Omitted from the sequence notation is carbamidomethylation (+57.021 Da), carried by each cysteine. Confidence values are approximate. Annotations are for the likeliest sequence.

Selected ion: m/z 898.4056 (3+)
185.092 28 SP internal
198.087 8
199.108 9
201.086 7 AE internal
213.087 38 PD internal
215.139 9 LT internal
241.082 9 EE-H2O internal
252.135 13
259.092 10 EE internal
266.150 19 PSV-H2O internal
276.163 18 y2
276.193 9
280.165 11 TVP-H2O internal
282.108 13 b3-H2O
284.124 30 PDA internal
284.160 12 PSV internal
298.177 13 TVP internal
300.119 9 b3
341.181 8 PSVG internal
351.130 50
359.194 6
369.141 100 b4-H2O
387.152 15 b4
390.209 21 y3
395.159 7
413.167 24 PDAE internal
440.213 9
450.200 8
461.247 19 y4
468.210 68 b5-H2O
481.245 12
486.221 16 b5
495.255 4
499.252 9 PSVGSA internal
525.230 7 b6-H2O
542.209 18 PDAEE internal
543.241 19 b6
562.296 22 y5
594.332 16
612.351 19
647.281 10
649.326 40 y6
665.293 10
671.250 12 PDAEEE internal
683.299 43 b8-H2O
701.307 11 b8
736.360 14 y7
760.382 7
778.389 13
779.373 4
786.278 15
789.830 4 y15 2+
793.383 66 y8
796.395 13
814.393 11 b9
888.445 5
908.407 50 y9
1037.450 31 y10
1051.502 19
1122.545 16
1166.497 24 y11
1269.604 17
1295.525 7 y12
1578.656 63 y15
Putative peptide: [+27.9949]-SSPSVGSALTTVPDAEEEDGSSTANTR
P(correct): 90%
Not ruled out: -
Elemental formula: C107H173N31O50
Theoretical neutral mass: 2692.1948 Da
Mass error: +0.1 ppm
Backbone bonds with an ion: 18 of 26
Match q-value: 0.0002
Observed mass: 2692.195 Da
Order not shown by the fragments: S1-P3, S7-A8, T10-V12, P13-A15, T26-R27

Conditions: The analysed material came from Sordaria macrospora. Conditions of this sample: material: mycelium, biotin affinity-enriched proteins; medium: Biomalt maize medium. Protein digestion was performed with trypsin. MS/MS acquired on Q Exactive HF. Where isotope peaks gave a fragment's charge, it was converted to its singly charged m/z.